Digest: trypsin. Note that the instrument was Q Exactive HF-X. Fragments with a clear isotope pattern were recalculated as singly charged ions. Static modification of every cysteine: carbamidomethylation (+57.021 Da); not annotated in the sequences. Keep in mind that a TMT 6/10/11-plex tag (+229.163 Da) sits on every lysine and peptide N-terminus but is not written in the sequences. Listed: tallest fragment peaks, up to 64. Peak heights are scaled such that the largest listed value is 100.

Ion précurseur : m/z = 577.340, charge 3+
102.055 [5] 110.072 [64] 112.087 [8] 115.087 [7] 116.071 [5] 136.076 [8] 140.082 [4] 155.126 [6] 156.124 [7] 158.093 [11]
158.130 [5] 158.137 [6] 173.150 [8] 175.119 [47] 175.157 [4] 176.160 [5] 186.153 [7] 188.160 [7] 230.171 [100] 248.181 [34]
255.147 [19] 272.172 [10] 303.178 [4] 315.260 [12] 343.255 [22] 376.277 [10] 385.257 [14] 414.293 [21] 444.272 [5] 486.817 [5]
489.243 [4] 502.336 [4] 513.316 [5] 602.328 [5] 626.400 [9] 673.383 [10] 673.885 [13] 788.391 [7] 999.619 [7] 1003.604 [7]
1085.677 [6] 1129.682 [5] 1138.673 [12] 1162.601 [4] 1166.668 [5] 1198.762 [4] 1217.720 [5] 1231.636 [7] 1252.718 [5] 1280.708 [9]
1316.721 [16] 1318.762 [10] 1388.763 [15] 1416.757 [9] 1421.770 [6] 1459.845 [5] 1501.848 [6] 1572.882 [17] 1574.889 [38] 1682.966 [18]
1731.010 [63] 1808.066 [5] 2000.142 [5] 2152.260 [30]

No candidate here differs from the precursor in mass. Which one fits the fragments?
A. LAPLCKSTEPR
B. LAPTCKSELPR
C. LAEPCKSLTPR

B
Matched b and y ion counts: 5 for A, 8 for B and 5 for C.

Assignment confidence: 99%
What each peak is: 175.119 -> y1, 272.172 -> y2, 385.257 -> y3, 1316.721 -> y9, 343.255 -> b1, 414.293 -> b2, 1129.682 -> b6, 673.383 -> b8^2, 158.093 -> y1-NH3, 255.147 -> y2-NH3, 315.260 -> a1, 102.055 -> E immonium, 112.087 -> R-NH3 immonium, 230.171 -> cleaved tag, 673.885 -> b8^2 M+1